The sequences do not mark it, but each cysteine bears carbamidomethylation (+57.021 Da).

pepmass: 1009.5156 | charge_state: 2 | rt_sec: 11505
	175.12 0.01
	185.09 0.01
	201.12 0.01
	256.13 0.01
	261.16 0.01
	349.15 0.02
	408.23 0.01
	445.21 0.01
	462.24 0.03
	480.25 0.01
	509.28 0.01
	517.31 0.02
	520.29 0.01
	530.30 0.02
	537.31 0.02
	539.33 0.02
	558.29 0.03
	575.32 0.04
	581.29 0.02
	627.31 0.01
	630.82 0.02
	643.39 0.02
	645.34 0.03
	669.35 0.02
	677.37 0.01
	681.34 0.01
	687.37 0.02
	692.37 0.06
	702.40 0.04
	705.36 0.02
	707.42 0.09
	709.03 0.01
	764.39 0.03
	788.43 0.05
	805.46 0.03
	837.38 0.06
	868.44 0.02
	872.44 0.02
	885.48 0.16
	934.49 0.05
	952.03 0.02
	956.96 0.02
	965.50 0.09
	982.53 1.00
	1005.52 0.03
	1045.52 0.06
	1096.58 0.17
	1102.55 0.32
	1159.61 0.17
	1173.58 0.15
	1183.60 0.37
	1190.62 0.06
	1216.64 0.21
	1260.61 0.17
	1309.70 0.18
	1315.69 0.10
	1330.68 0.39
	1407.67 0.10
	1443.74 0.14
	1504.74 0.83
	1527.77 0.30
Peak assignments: {"175.12": "y1", "201.12": "b2", "445.21": "internal EAPF", "517.31": "y5", "630.82": "y13(2+)", "1045.52": "y10", "1102.55": "y11", "1173.58": "y12", "1260.61": "y13", "1407.67": "y14", "1504.74": "y15"}
Match: SLLEAPFSAGGENVEALASR - 0.90
Theoretical neutral mass: 2017.0116 Da; Organism: Toxoplasma gondii; Measured neutral mass: 2017.017 Da; Order taken from the database: S1-L2, L3-A5, G11-E15, A16-S19

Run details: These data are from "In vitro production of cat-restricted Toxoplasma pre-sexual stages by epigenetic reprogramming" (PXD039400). Organisms in this study: Homo sapiens and Toxoplasma gondii RH. Sample details: strain: RH AP2XII-1 mAID / AP2XI-2 mAID; material: infected human foreskin fibroblast cells; genotype: AP2XII-1 and AP2XI-2 conditional double knockdown (auxin-inducible degron); treatment: indole-3-acetic acid (AP2 depletion); time: 48 h; medium: DMEM with 10% fetal bovine serum. Digest: trypsin. These spectra were measured on Q Exactive HF.